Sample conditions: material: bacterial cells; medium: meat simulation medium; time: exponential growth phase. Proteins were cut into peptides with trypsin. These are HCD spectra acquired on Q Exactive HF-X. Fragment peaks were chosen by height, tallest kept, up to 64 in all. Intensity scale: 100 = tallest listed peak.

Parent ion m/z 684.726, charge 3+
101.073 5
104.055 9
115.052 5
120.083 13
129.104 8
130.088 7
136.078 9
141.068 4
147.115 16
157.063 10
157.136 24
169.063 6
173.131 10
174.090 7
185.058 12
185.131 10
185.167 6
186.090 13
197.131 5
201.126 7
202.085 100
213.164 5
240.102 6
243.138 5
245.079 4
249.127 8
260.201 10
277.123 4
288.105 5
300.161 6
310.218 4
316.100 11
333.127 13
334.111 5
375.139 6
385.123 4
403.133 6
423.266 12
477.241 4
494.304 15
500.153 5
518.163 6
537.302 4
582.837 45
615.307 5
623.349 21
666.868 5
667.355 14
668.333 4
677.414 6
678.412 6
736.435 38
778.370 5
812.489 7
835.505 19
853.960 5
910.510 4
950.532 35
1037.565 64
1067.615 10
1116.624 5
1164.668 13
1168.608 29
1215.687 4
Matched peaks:
| m/z | ion |
|---|---|
| 147.115 | y1 +K |
| 423.266 | y3 +LY |
| 835.505 | y7 |
| 1116.624 | y10 +GSH |
| 1215.687 | y11 +V |
| 812.489 | y15^2 |
| 185.131 | b2 +AL |
| 300.161 | b3 +D |
| 129.104 | y1-H2O |
| 130.088 | y1-NH3 |
| 157.136 | a2 |
| 136.078 | imm Y |
Suggested sequence: ALDEPVIVVGSHADILLYK
Conf.: fairly high, 90%
Modifications: none; Monoisotopic mass: 2051.1303 Da; Neutral mass: 2051.156 Da
Probable second peptide in the scan: SNMSDVIEAYIK, charge 2, m/z 685.34; its peaks: b2 202.085, y2 260.201, b3 333.127, y4 494.304, y5 623.349, y6 736.435, y8 950.532, y9 1037.565, y10 1168.608